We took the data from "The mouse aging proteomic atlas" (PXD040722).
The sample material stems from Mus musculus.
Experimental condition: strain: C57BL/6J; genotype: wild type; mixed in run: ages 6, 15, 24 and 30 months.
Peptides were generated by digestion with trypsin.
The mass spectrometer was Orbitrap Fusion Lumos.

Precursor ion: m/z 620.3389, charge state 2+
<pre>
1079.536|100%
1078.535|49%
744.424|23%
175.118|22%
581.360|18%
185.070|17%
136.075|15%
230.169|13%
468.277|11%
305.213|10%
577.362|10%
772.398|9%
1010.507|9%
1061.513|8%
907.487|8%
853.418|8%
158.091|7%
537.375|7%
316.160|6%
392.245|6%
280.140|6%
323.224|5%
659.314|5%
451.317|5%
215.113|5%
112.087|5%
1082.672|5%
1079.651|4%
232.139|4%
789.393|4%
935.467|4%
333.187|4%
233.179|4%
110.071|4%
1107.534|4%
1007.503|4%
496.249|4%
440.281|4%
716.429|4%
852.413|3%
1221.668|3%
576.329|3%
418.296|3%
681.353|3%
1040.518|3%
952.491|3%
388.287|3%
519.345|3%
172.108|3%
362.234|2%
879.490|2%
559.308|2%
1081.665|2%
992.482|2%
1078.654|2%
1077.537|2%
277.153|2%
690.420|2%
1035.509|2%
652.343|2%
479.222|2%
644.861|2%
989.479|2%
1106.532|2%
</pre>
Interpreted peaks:
175.118	y1
232.139	y2
333.187	y3
496.249	y4
659.314	y5
772.398	y6
468.277	b1
581.360	b2
744.424	b3
907.487	b4
158.091	y1-NH3
215.113	y2-NH3
316.160	y3-NH3
479.222	y4-NH3
440.281	a1
716.429	a3
879.490	a4
112.087	immonium R-NH3
136.075	immonium Y
305.213	tag ion
Likeliest peptide: (tmtpro)-YLYYTGR (99%)
Modifications: a TMTpro tag on the N-terminus
Formula: C53[13C]7H87N11[15N]2O15
Theoretical neutral mass: 1238.6620 Da
Error: +1.0 ppm
Share of listed intensity explained: 34%
Cleavages seen: 6 of 6
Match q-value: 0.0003
Precursor neutral mass: 1238.663 Da
Residues whose order the peaks leave open: none